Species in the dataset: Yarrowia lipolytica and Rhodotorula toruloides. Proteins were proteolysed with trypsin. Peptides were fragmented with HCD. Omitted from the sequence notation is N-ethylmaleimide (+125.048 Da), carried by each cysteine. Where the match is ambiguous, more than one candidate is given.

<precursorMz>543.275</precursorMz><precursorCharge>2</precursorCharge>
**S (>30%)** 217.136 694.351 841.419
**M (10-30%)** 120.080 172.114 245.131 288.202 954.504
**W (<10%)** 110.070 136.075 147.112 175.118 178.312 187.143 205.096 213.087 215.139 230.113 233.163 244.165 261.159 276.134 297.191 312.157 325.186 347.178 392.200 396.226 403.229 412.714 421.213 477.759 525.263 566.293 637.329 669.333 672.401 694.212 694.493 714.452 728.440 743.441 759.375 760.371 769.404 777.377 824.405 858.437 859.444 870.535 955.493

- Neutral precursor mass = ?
  1084.535 Da. Working: subtract the proton mass 1.00728 from the m/z, then multiply by 2.

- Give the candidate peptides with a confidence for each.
  MLFGAYDLR
Match probability: 99%
Lower-ranked matches: -

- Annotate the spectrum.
  120.08 = F immonium, 136.08 = Y immonium, 175.12 = y1, 205.10 = internal-FG, 217.14 = a2, 233.16 = internal-LF-CO, 245.13 = b2, 261.16 = internal-LF, 276.13 = internal-FGA, 288.20 = y2, 392.20 = b3, 403.23 = y3, 421.21 = y7^2+, 477.76 = y8^2+, 566.29 = y4, 637.33 = y5, 694.35 = y6, 841.42 = y7, 954.50 = y8

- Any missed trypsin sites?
  No missed sites.

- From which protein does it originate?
  BY PROTMAP: gi|342319447|gb|EGU11395.1| DEAH box polypeptide 36 [Rhodotorula glutinis ATCC 204091] (FGENESH: predicted gene_13.27, A0A0K3CT09, Rhodotorula toruloides), residues 1252 to 1260; it is shared, with other genes numbering 3.

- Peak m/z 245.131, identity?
  The peak at m/z 245.131 is assigned to b2, which represents the first 2 residues (ML), charge 1+.